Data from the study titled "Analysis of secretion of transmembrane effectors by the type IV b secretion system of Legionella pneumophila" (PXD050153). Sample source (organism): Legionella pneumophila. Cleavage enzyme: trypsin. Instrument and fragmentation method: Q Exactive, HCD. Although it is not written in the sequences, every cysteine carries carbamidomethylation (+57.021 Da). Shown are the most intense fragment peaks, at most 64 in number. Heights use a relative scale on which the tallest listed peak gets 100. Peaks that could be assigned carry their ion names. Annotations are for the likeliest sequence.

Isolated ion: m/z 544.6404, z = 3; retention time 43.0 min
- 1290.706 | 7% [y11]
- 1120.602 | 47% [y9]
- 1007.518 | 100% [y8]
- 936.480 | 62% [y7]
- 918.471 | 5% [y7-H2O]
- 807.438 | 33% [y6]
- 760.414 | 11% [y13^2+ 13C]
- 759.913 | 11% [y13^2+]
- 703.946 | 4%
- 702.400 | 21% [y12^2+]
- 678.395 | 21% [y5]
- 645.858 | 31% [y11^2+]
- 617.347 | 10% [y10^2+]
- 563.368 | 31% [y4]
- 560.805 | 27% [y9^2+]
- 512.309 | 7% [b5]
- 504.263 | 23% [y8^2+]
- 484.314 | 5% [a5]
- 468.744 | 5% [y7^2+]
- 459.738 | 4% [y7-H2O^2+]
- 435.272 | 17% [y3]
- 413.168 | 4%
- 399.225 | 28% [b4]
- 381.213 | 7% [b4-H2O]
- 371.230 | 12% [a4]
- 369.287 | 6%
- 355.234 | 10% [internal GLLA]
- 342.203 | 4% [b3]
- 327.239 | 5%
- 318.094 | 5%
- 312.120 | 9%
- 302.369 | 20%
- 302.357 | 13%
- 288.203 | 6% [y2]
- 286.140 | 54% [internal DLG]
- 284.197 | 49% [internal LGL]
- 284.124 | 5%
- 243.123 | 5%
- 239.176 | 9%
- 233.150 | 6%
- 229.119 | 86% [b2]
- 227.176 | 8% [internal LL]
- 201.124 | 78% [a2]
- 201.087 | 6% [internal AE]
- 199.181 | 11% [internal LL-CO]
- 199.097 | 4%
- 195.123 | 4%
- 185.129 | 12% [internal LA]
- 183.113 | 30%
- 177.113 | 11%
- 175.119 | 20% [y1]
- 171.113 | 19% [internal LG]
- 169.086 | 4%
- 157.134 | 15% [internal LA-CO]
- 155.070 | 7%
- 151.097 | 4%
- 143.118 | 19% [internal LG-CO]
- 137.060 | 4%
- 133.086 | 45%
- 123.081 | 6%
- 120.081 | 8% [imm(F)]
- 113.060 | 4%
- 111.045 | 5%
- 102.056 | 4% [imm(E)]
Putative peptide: IDLGLLAEEDKFIR (very high)
Modifications: none | Error: +3.9 ppm | Intensity explained: 81% | Backbone bonds with an ion: 13 of 13 | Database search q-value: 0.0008 | From protein: Type 4 adapter protein IcmW (icmW, Q5ZS31) | Species: Legionella pneumophila | Measured neutral mass: 1630.899 Da